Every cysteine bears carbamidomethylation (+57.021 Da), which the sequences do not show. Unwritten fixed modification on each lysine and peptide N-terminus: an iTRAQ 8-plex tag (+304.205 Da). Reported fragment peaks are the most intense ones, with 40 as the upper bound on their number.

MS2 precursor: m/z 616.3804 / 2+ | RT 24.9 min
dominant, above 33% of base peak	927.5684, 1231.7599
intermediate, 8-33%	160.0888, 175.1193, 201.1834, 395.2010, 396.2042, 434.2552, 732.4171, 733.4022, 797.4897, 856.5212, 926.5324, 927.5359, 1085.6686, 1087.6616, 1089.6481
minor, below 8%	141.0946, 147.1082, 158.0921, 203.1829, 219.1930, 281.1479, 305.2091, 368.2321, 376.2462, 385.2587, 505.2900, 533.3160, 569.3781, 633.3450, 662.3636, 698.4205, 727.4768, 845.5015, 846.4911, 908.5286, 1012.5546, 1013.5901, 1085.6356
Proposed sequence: AEQVILVR
Match confidence: very likely, 90%
Next best: none
Calculated mass: 1230.7603 Da
Matched intensity: 38%
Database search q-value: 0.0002
Organism: Mus musculus
Order not fixed by the main ion series: L6-V7
Explained peaks: 158.0921 (y1-NH3) | 175.1193 (y1) | 305.2091 (cleaved tag) | 376.2462 (b1) | 505.2900 (b2) | 633.3450 (b3) | 727.4768 (y6) | 732.4171 (b4) | 845.5015 (b5) | 856.5212 (y7) | 1231.7599 (precursor)

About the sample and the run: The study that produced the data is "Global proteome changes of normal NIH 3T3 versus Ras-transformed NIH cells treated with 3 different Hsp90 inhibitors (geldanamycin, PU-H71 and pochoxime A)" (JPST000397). The sample is from Mus musculus. Experimental condition: material: cultured fibroblast cells; time: 24 h treatment; medium: DMEM with 10% fetal bovine serum; mixed in run: normal NIH-3T3 and Ras-transformed NIH-3T3 cells treated with vehicle (DMSO), geldanamycin, PU-H71 or pochoxime A. The digesting enzyme was trypsin. The instrument in this experiment was TripleTOF 5600.